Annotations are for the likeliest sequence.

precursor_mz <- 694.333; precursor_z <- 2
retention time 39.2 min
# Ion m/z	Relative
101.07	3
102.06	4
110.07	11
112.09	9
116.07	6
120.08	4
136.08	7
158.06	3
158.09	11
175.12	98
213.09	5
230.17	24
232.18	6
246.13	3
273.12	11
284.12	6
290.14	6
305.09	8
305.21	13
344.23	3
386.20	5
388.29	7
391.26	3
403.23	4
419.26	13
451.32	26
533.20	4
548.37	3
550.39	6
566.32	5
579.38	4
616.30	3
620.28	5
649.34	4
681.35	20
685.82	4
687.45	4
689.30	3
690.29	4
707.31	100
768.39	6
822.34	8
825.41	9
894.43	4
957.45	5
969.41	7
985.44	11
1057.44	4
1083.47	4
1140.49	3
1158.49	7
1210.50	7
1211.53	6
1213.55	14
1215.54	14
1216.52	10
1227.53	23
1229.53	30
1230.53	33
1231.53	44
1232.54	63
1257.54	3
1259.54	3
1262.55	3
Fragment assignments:
175.12	y1
290.14	y2
403.23	y3
620.28	y5
707.31	y6
822.34	y7
969.41	y8
419.26	b1
566.32	b2
681.35	b3
768.39	b4
825.41	b5
985.44	b6
1213.55	b8
158.09	y1-NH3
273.12	y2-NH3
386.20	y3-NH3
689.30	y6-H2O
690.29	y6-NH3
391.26	a1
685.82	precursor-NH3^2
305.09	int. SGC(cam)
112.09	immonium R-NH3
120.08	immonium F
305.21	tag ion
Top candidate: (tmtpro)-NFDSGC(cam)IDR (confidence 0.99)
Modifications: a TMTpro tag on the N-terminus and carbamidomethylation on C6
Elemental formula: C51[13C]7H91N15[15N]2O20S
Theoretical neutral mass: 1386.6523 Da
Intensity explained: 48%
Bonds covered: 8 of 8
Measured neutral mass: 1386.651 Da

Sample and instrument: The sample analysed here came from Arabidopsis thaliana. Digestion enzyme: trypsin. MS instrument: Q Exactive HF | fragmentation: HCD.